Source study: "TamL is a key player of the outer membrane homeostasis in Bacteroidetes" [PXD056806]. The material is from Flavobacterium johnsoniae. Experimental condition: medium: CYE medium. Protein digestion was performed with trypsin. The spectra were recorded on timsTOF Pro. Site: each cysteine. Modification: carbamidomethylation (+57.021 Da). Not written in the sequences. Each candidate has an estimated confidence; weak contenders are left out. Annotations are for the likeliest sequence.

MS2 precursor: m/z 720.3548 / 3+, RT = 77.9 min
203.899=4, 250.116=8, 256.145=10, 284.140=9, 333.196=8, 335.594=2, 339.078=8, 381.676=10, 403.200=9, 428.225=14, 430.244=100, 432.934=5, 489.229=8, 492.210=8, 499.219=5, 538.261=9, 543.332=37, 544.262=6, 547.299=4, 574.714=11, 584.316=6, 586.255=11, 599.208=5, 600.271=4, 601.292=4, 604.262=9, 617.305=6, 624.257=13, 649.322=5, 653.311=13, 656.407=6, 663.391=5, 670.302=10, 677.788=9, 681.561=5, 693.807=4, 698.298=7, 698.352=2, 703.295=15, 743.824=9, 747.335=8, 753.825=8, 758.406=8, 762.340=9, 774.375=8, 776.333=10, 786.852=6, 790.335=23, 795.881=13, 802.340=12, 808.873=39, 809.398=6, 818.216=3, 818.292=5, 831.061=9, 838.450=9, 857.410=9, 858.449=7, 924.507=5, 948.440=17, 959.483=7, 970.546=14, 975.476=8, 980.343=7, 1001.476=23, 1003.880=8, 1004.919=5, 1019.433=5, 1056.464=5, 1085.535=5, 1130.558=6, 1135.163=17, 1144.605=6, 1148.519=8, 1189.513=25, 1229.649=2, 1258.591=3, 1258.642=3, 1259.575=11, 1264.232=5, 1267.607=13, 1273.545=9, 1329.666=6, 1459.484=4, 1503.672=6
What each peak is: {"333.20": "y2", "430.24": "y3", "543.33": "y4", "656.41": "y5", "970.55": "y7", "604.26": "b6", "790.34": "b7", "1189.51": "b11", "1503.67": "b13", "808.87": "b14(2+)", "499.22": "b5-H2O", "586.26": "b6-H2O", "1056.46": "b10-H2O", "743.82": "b13-NH3(2+)", "762.34": "a7"}
Best candidate: KSEGDSWINGDWQLIPWK (probable, 90%)
PTMs: none
Formula: C100H143N25O29
Calculated monoisotopic mass: 2158.0484 Da
Precursor error: -2.7 ppm
Intensity explained: 36%
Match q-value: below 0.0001
Source protein: Lipoprotein (SAMN05444388_105190, A0A1M5P0G1)
Position in protein: 108-125
Organism: Flavobacterium johnsoniae
Residues whose order the peaks leave open: K1-S6, I8-D11, W12-Q13, W17-K18